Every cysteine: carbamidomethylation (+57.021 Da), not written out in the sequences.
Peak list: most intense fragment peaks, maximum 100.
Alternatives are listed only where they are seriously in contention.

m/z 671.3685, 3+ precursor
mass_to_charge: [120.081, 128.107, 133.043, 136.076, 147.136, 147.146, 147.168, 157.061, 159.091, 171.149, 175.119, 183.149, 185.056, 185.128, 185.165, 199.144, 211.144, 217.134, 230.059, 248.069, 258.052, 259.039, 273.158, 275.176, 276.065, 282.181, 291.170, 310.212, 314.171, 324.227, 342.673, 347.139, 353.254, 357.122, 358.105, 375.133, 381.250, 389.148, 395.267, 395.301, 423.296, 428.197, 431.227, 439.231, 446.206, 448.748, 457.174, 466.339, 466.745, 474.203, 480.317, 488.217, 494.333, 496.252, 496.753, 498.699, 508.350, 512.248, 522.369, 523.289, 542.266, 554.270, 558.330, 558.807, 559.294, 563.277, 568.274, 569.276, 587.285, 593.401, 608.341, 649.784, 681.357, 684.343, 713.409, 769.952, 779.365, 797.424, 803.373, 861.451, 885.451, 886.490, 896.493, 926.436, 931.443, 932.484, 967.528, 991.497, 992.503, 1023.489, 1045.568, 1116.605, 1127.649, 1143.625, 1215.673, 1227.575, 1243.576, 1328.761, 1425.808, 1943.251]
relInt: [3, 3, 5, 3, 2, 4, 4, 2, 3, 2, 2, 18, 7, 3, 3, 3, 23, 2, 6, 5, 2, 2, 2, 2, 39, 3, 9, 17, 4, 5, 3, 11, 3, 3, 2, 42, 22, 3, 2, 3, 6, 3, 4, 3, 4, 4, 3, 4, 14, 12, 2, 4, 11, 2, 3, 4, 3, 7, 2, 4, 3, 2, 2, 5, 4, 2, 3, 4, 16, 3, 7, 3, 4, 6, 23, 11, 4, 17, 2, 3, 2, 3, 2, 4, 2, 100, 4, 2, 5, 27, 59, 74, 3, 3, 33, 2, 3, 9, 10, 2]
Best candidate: CDVVLPLVAIAT(-18.01)PIEYTR
Certainty: 85%
Could also be: none of these 15%
Calculated monoisotopic mass: 2011.0812 Da | Precursor mass error: +1.2 ppm | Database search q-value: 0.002 | Precursor neutral mass: 2011.084 Da | Order taken from the database: C1-D2, T12-P13, Y16-T17
Marked peaks: 133.04 a1, 136.08 Y immonium, 171.15 internal VV-28, 175.12 y1, 183.15 internal LP-28, 185.13 internal AI, 199.14 internal VV, 211.14 internal LP, 248.07 a2, 258.05 b2-18, 276.07 b2, 310.21 internal VLP, 314.17 internal DVV, 324.23 internal LPL, 347.14 a3, 357.12 b3-18, 375.13 b3, 381.25 internal PLVA, 423.30 internal VLPL, 431.23 y7(2+), 439.23 y3, 446.21 a4, 466.75 y8(2+), 474.20 b4, 494.33 internal PLVAI, 523.29 y9(2+), 558.81 y10(2+), 559.29 a5, 568.27 y4, 569.28 b5-18, 587.29 b5, 608.34 y11(2+), 681.36 y5, 684.34 b6, 713.41 y13(2+), 769.95 y14(2+), 797.42 b7, 861.45 y7, 896.49 b8, 932.48 y8, 967.53 b9, 1045.57 y9, 1116.61 y10, 1215.67 y11, 1328.76 y12, 1425.81 y13

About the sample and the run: Digested with trypsin. Instrument of acquisition: Orbitrap Fusion Lumos.